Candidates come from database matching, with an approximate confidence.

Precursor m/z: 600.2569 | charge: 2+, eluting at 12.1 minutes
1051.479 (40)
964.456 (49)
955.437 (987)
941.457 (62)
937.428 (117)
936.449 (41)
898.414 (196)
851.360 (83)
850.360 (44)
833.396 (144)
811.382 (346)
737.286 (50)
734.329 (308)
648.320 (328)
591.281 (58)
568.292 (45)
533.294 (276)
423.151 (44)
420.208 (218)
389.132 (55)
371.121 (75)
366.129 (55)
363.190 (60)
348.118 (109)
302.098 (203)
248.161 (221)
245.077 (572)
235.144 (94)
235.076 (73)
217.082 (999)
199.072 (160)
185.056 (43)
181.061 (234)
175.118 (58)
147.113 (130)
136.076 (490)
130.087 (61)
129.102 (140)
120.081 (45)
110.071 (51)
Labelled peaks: 129.102 (y1-H2O), 130.087 (y1-NH3), 136.076 (immonium Y), 147.113 (y1), 217.082 (a2), 245.077 (b2), 248.161 (y2), 302.098 (b3), 348.118 (int SYD-H2O), 363.190 (y3), 366.129 (int SYD), 371.121 (b4-H2O), 389.132 (b4), 420.208 (y4), 423.151 (int GSYD), 533.294 (y5), 648.320 (y6), 811.382 (y7), 898.414 (y8), 937.428 (y9-H2O), 955.437 (y9)
Peptide: DEGSYDLGDTK
P(correct): 0.99
Also possible: n/a
Mass error: +0.2 ppm; Explained intensity: 77%; Backbone bonds with an ion: 9 of 10; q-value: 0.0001

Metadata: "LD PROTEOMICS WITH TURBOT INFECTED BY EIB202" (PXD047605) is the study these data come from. The analysed material came from Scophthalmus maximus. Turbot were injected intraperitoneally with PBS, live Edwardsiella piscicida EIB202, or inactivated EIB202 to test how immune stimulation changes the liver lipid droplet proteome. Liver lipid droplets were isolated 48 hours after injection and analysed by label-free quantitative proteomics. Experimental condition: material: liver lipid droplets; time: 48 hours post-injection; treatment: PBS injection (control). The digestion used trypsin. The peptide ions were fragmented by HCD; the mass spectrometer was Q Exactive HF.